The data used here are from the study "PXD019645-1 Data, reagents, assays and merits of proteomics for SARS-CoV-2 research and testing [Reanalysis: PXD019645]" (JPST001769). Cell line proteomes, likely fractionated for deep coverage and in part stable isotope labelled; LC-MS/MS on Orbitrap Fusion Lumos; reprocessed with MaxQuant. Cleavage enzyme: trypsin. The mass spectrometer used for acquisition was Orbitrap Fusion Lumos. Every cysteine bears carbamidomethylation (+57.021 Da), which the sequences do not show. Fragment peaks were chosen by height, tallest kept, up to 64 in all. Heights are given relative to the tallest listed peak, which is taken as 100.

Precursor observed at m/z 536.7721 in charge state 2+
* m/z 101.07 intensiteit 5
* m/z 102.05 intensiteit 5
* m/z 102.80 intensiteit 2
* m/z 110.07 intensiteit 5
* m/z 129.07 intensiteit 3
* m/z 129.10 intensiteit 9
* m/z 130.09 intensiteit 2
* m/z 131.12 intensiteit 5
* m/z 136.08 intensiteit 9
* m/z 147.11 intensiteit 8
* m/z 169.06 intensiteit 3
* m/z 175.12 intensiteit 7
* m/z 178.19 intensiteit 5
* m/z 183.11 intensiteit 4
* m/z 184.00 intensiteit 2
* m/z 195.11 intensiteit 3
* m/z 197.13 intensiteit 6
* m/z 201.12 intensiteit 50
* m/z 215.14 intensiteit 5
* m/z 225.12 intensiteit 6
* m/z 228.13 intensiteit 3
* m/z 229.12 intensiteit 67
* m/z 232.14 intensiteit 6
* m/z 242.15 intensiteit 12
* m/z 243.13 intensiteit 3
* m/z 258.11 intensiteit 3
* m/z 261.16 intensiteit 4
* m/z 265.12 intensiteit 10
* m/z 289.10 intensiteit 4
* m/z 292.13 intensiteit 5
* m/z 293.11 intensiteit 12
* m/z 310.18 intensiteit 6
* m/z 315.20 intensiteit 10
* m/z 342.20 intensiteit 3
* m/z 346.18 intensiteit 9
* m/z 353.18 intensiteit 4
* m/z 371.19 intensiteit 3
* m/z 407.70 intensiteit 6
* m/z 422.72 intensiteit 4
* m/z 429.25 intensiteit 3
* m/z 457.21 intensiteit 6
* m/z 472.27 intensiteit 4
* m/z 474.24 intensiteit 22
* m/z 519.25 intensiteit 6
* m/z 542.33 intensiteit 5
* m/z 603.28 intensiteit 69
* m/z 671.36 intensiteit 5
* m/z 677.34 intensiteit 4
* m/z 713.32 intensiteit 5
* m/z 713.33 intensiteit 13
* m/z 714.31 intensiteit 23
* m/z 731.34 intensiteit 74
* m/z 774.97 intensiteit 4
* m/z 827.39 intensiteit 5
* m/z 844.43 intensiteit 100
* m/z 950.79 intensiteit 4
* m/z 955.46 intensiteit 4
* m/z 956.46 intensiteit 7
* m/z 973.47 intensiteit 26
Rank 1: VELQEQNGR (99%)
Modifications: none
Backbone bonds with an ion: 8 of 8
Observed mass: 1071.530 Da
Order not shown by the fragments: none
Assignments:
* m/z 101.07 intensiteit 5 (Imm-Q)
* m/z 102.05 intensiteit 5 (Imm-E)
* m/z 102.80 intensiteit 2 (n/a)
* m/z 110.07 intensiteit 5 (n/a)
* m/z 129.07 intensiteit 3 (n/a)
* m/z 129.10 intensiteit 9 (n/a)
* m/z 130.09 intensiteit 2 (n/a)
* m/z 131.12 intensiteit 5 (n/a)
* m/z 136.08 intensiteit 9 (n/a)
* m/z 147.11 intensiteit 8 (n/a)
* m/z 169.06 intensiteit 3 (n/a)
* m/z 175.12 intensiteit 7 (y1)
* m/z 178.19 intensiteit 5 (n/a)
* m/z 183.11 intensiteit 4 (n/a)
* m/z 184.00 intensiteit 2 (n/a)
* m/z 195.11 intensiteit 3 (n/a)
* m/z 197.13 intensiteit 6 (n/a)
* m/z 201.12 intensiteit 50 (a2)
* m/z 215.14 intensiteit 5 (int EL-CO)
* m/z 225.12 intensiteit 6 (int EL-H2O)
* m/z 228.13 intensiteit 3 (n/a)
* m/z 229.12 intensiteit 67 (b2)
* m/z 232.14 intensiteit 6 (y2)
* m/z 242.15 intensiteit 12 (int LQ)
* m/z 243.13 intensiteit 3 (int EL)
* m/z 258.11 intensiteit 3 (int QE)
* m/z 261.16 intensiteit 4 (n/a)
* m/z 265.12 intensiteit 10 (n/a)
* m/z 289.10 intensiteit 4 (n/a)
* m/z 292.13 intensiteit 5 (n/a)
* m/z 293.11 intensiteit 12 (n/a)
* m/z 310.18 intensiteit 6 (n/a)
* m/z 315.20 intensiteit 10 (n/a)
* m/z 342.20 intensiteit 3 (b3)
* m/z 346.18 intensiteit 9 (y3)
* m/z 353.18 intensiteit 4 (int ELQ-H2O)
* m/z 371.19 intensiteit 3 (int ELQ)
* m/z 407.70 intensiteit 6 (n/a)
* m/z 422.72 intensiteit 4 (y7++)
* m/z 429.25 intensiteit 3 (n/a)
* m/z 457.21 intensiteit 6 (y4-NH3)
* m/z 472.27 intensiteit 4 (n/a)
* m/z 474.24 intensiteit 22 (y4)
* m/z 519.25 intensiteit 6 (n/a)
* m/z 542.33 intensiteit 5 (n/a)
* m/z 603.28 intensiteit 69 (y5)
* m/z 671.36 intensiteit 5 (n/a)
* m/z 677.34 intensiteit 4 (n/a)
* m/z 713.32 intensiteit 5 (n/a)
* m/z 713.33 intensiteit 13 (y6-H2O)
* m/z 714.31 intensiteit 23 (y6-NH3)
* m/z 731.34 intensiteit 74 (y6)
* m/z 774.97 intensiteit 4 (n/a)
* m/z 827.39 intensiteit 5 (y7-NH3)
* m/z 844.43 intensiteit 100 (y7)
* m/z 950.79 intensiteit 4 (n/a)
* m/z 955.46 intensiteit 4 (y8-H2O)
* m/z 956.46 intensiteit 7 (n/a)
* m/z 973.47 intensiteit 26 (y8)